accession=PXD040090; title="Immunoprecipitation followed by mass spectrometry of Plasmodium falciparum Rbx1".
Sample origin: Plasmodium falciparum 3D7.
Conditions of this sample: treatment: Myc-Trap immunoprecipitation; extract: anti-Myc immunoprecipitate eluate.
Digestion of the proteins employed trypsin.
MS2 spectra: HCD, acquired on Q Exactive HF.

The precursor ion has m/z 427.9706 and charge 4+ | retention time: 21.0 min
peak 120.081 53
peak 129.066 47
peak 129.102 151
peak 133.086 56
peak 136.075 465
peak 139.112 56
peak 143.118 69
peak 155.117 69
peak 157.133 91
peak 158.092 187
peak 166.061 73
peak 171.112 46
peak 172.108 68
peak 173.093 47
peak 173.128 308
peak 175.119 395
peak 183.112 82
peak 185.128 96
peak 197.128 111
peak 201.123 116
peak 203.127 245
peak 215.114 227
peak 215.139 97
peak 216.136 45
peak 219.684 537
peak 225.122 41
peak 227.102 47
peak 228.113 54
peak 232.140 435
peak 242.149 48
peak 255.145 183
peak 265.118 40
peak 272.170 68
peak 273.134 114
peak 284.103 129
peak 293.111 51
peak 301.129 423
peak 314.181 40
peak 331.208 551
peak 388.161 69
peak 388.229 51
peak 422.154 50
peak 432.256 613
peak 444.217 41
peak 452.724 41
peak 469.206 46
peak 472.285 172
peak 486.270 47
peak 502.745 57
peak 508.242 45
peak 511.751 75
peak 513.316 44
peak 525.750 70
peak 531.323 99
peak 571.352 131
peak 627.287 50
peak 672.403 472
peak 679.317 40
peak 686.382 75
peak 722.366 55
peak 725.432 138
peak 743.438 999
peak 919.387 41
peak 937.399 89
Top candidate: YHSKYEELQVTVGR
Est. probability: 99%
Modifications: none | Molecular formula: C76H117N21O24 | Calculated mass: 1707.8580 Da | Error: -2.8 ppm | From protein: Keratin, type II cytoskeletal 2 epidermal (KRT2, P35908) | Location: 371-384 | Organism: Homo sapiens | Cleavage: one end was not made by the enzyme | Order not shown by the fragments: Y1-H2, K4-Y5
Peak annotations:
mz,ion
136.08,Imm-Y
158.09,y1-NH3
173.13,int VT-CO
175.12,y1
183.11,int VT-H2O
201.12,int VT
215.11,y2-NH3
216.14,int SK
232.14,y2
242.15,int LQ
265.12,int YE-CO
273.13,a2
293.11,int YE
301.13,b2
314.18,y3-NH3
331.21,y3
388.16,b3
422.15,int YEE
432.26,y4
469.21,b7^2
508.24,int SKYE
513.32,y5-H2O
525.75,b8^2
531.32,y5
679.32,b5
919.39,b7-H2O
937.40,b7